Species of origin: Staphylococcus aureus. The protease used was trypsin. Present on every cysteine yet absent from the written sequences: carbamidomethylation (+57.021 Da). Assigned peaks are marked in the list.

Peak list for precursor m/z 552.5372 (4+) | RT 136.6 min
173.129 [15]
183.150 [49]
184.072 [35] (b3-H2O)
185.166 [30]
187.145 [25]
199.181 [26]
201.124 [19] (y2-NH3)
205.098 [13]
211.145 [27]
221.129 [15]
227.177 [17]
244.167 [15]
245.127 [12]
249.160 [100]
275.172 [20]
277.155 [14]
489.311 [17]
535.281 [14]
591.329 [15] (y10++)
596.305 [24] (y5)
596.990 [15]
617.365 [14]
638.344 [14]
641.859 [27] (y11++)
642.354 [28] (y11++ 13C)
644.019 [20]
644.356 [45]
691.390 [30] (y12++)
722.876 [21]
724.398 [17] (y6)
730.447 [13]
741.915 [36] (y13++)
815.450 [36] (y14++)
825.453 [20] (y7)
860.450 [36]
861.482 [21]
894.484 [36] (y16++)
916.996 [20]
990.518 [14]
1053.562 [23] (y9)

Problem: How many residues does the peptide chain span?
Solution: Its length is 21 residues.

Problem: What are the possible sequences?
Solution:
- GSGAFGTFTVTKDITKYTNAK | confident

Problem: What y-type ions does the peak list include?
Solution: y5, y6, y7, y9, y10, y11, y12, y13, y14 and y16.

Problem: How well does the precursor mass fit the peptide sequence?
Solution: The calculated m/z comes out at 552.5390, for an error of -3.3 ppm.

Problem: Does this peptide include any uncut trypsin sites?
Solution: Count: 2. Location: after K12 and K16.